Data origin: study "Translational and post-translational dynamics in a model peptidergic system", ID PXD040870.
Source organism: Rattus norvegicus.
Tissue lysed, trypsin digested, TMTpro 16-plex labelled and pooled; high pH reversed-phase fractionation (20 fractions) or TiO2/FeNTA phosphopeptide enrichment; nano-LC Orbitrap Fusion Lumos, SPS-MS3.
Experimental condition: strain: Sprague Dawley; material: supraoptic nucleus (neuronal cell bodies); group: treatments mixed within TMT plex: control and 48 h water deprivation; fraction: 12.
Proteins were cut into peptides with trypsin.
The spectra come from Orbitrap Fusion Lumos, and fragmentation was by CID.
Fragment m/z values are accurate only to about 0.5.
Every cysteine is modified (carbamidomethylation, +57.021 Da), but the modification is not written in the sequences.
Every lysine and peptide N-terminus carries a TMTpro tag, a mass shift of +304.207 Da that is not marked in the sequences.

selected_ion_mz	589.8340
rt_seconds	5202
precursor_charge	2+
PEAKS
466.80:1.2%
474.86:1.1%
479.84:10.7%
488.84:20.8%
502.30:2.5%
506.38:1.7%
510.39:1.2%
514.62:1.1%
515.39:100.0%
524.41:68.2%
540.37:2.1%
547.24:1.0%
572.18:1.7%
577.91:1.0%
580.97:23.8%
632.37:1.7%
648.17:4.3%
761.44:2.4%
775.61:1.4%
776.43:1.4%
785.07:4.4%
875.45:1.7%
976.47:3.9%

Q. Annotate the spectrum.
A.
515.39 → b2-H2O
580.97 → parent-H2O^2
976.47 → b6
761.44 → b4
875.45 → b5

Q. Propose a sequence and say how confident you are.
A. VEVENTAL, confident

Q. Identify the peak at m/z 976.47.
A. The identity of the m/z 976.47 peak is b6: the first 6 residues (VEVENT), charge 1+.

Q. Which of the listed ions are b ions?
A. b4, b5 and b6.

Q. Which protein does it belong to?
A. Retinaldehyde-binding protein 1 (Rlbp1, A6JC48), residues 310 to 317.